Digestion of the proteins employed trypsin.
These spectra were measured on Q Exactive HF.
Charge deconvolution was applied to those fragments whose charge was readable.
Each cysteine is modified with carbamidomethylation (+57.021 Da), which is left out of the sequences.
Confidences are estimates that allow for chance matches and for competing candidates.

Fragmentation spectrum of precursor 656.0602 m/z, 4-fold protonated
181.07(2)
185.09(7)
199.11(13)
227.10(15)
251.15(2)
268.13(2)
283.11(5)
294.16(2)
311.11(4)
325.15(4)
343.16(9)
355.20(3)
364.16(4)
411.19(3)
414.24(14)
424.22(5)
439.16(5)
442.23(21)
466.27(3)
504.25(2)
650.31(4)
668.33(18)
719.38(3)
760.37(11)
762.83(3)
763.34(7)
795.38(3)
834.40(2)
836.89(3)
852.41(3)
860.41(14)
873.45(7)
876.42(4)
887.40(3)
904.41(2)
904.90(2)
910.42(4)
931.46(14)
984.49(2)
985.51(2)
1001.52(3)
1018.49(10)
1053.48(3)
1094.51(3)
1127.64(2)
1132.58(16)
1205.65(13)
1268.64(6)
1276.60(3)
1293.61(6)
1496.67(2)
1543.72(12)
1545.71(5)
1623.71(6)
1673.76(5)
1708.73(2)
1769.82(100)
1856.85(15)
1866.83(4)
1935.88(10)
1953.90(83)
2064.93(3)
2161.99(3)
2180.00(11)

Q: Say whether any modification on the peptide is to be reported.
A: No, none to report.

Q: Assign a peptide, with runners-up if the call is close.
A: SPTGVPEPSPEGGRHEFPCHGYVK, 0.99

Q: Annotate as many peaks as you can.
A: y15 1769.82, y17 1953.90, b5 442.23, b7 668.33, y16 1856.85, int PE 227.10, a5 414.24, y7 860.41, int PT 199.11, y13 1543.72, y19 2180.00, y17-18 1935.88, b4 343.16, b2 185.09, b5-18 424.22, b7-18 650.31, b4-18 325.15, y4 466.27, int PTGV 355.20, int PEPS 411.19, y18-18 2064.93, y14^2 836.89, b9 852.41, y19-18 2161.99, b9-18 834.40, b3-18 268.13

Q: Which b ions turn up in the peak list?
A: b2, b4, b5, b7 and b9.

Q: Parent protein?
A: Alpha-2-HS-glycoprotein 1 precursor (ahsg1, A0A8M1PKY8), residues 400 to 423.

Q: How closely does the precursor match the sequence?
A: m/z (calc) = 656.0605; error = -0.4 ppm.